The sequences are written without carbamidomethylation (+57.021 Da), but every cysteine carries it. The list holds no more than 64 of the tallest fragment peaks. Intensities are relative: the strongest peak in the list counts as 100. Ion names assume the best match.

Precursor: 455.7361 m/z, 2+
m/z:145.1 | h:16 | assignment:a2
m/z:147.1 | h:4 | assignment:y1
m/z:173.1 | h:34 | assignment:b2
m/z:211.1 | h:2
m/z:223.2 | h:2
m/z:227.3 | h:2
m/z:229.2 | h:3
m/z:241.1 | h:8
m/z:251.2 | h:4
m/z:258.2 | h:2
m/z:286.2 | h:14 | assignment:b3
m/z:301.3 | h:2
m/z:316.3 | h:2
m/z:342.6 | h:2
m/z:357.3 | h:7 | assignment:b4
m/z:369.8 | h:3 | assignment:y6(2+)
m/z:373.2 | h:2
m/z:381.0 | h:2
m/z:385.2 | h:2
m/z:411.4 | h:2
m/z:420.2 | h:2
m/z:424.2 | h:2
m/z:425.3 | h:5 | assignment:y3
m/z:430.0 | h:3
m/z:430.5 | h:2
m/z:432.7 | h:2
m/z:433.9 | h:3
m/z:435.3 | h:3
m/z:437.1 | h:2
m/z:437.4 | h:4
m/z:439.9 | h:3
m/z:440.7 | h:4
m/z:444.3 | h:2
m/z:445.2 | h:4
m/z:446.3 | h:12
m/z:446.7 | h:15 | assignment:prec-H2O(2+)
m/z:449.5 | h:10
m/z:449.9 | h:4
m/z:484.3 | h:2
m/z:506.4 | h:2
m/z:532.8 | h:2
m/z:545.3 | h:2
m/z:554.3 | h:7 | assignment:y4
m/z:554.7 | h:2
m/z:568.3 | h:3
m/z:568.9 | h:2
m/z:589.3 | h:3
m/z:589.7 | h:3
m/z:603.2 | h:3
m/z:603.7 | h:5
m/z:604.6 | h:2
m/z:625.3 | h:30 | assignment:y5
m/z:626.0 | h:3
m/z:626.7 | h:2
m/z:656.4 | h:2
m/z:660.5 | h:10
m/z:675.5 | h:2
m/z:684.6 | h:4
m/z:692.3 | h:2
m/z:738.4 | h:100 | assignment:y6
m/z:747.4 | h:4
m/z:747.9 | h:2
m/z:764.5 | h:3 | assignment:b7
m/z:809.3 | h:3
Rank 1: TALAEFMK, 0.99
Error: -5.9 ppm; Bond coverage: 5 of 7; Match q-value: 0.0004; Taxon: Prymnesium parvum; Neutral mass: 909.458 Da; Stretches of unproven order: T1-A2, F6-M7

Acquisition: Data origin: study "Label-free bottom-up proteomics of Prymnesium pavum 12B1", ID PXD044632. The sample under study is from Prymnesium parvum. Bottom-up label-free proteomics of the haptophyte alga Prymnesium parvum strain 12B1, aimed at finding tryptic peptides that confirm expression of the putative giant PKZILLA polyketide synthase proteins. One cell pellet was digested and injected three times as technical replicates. Experimental condition: strain: 12B1; material: lyophilized cell pellet; extract: tryptic peptides (urea/SDS lysate). Proteolysis: trypsin. Acquired on Orbitrap Fusion with CID. The fragment scans are low resolution (about ±0.5 m/z).